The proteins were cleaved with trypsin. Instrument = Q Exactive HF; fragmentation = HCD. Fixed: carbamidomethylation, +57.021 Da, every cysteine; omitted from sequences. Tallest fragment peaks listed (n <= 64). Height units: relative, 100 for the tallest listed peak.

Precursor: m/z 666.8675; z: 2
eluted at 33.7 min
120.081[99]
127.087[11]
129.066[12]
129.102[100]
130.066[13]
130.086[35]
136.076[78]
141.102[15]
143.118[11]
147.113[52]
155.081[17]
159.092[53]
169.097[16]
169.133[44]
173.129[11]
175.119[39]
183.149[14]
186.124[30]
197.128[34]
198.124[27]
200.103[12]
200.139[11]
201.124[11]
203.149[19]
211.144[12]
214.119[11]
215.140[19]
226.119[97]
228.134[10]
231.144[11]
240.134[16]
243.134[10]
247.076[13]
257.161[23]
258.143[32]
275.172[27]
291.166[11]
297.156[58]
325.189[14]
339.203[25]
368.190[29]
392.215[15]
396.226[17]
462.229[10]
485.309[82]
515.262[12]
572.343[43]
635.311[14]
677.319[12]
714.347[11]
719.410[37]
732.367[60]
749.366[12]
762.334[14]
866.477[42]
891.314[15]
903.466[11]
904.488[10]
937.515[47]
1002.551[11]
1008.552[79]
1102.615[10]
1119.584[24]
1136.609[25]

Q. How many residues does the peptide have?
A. Peptide length = 12 residues.

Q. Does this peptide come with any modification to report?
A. Negative.

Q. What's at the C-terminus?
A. That is lysine (K).

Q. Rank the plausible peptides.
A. VPQAAFFSPLQK
Est. probability: 99%

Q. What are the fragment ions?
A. 129.10 [y1-H2O+], 120.08 [immonium F], 226.12 [internal PQ], 485.31 [y4+], 1008.55 [y9+], 297.16 [internal PQA], 147.11 [y1+], 937.52 [y8+], 169.13 [a2+], 572.34 [y5+], 866.48 [y7+], 719.41 [y6+], 130.09 [y1-NH3+], 197.13 [b2+], 258.14 [y2-NH3+], 368.19 [internal PQAA], 275.17 [y2+], 198.12 [internal PQ-CO], 1136.61 [y10+], 339.20 [internal PLQ], 1119.58 [y10-NH3+], 257.16 [y2-H2O+], 396.23 [b4+], 325.19 [b3+], 183.15 [internal PL-CO], 211.14 [internal PL], 200.10 [internal QA], 515.26 [internal PQAAF]

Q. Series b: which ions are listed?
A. b2, b3 and b4.

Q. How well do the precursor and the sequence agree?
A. Referenced to the computed m/z of 666.8692, the error is -2.5 ppm.

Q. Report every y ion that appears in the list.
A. y1, y2, y4, y5, y6, y7, y8, y9 and y10.